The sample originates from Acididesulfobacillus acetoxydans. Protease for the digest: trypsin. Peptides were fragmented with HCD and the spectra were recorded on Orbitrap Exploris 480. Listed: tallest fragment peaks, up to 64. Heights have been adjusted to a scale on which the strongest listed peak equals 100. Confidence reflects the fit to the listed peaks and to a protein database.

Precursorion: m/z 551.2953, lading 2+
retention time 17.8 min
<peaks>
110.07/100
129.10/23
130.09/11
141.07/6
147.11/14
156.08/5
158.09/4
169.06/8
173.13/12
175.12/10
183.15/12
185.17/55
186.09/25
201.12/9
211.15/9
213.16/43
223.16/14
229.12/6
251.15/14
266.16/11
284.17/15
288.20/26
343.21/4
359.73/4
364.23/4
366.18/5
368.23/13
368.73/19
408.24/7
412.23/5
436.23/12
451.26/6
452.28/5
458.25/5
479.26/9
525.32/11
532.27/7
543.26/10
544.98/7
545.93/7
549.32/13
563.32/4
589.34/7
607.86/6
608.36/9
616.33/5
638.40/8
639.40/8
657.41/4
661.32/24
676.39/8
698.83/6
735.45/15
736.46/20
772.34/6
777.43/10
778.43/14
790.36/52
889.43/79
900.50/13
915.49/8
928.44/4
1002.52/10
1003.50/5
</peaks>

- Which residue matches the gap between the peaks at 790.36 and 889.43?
  They sit 99.07 apart, and that matches valine (V) (residue mass 99.07).

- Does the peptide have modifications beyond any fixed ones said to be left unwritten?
  No, none.

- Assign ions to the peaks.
  y1-NH3 at 158.09 | y1 at 175.12 | a2 at 185.17 | b2 at 213.16 | y2 at 288.20 | y4 at 532.27 | y5 at 661.32 | y6 at 790.36 | y7 at 889.43 | y8 at 1002.52

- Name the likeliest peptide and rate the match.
  VLVEEEDLR - confident, 99%
Looks chimeric with: ANLHILDHPLIQHK, 3+, precursor 550.32. Ions: y1 at 147.11 | b2 at 186.09 | y2 at 284.17 | y3 at 412.23 | b4 at 436.23 | y4 at 525.32 | b5 at 549.32 | y5 at 638.40 | y6 at 735.45 | b7 at 777.43